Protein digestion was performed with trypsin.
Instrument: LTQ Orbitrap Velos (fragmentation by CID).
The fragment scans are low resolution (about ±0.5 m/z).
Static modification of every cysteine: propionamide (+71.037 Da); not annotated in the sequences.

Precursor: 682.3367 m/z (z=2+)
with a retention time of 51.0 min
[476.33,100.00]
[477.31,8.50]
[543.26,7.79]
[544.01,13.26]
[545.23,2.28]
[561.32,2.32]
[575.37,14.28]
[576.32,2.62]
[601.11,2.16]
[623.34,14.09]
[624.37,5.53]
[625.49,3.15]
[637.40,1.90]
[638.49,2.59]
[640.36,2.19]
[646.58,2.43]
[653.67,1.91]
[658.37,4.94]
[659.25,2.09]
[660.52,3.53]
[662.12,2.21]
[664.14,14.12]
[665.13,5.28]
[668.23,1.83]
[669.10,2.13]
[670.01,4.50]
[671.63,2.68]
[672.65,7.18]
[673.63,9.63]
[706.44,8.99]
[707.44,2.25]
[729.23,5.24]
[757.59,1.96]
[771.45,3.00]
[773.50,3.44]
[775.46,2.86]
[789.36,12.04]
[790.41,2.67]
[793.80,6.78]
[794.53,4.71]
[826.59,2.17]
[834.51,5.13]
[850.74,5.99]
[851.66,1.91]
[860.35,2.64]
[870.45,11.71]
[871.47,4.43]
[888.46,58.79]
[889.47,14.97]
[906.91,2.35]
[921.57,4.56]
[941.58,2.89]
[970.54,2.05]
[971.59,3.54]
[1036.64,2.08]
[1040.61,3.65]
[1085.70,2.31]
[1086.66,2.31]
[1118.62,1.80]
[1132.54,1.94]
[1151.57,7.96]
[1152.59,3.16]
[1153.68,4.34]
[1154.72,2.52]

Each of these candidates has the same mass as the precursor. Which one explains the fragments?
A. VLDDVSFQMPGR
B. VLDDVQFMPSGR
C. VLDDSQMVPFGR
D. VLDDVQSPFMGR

C; VLDDSQMVPFGR.

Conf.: secure, 99%
Peak identities: 476.33 (y_4) | 477.31 (y_4 isotope) | 575.37 (y_5) | 640.36 (b_6-H2O) | 658.37 (b_6) | 659.25 (b_6 isotope) | 673.63 (precursor-H2O²⁺) | 706.44 (y_6) | 707.44 (y_6 isotope) | 771.45 (b_7-H2O) | 789.36 (b_7) | 790.41 (b_7 isotope) | 834.51 (y_7) | 870.45 (b_8-H2O) | 888.46 (b_8) | 889.47 (b_8 isotope) | 921.57 (y_8) | 1132.54 (b_10) | 1151.57 (y_10) | 1152.59 (y_10 isotope)